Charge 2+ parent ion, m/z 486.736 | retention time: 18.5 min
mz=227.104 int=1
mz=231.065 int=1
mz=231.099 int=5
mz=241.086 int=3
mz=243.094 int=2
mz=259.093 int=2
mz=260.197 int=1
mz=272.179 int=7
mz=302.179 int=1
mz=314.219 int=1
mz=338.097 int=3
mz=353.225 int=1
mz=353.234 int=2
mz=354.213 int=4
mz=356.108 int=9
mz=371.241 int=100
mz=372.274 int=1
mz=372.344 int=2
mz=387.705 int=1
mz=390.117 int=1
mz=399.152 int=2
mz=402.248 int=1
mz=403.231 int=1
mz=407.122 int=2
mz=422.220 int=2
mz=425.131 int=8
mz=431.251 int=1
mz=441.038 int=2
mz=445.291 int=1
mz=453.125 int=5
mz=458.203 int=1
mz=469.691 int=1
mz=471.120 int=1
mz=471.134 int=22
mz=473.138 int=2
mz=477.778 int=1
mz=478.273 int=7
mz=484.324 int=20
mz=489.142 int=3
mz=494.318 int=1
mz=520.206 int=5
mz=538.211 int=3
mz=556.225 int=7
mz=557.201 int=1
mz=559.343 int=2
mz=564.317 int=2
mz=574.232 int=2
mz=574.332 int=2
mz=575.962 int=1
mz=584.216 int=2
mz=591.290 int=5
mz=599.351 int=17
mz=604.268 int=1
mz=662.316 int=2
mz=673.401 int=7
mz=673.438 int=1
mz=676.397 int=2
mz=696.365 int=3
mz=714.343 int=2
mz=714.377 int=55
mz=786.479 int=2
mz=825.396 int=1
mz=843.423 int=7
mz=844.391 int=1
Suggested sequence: EEDDIPVR
Estimated confidence: 99%
Mods: none
Share of listed intensity explained: 67%
Cleavages seen: 5 of 7
Neutral mass: 971.457 Da
Cleavage: one end was not made by the enzyme
Identified fragments: 371.241 y3, 484.324 y4, 599.351 y5, 714.377 y6, 843.423 y7, 259.093 b2, 489.142 b4, 354.213 y3-NH3, 696.365 y6-H2O, 356.108 b3-H2O, 471.134 b4-H2O, 584.216 b5-H2O, 231.099 a2

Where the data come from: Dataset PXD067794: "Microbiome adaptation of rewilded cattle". The sample was taken from Bos taurus. Digestion protease: trypsin. Instrument of acquisition: timsTOF Pro.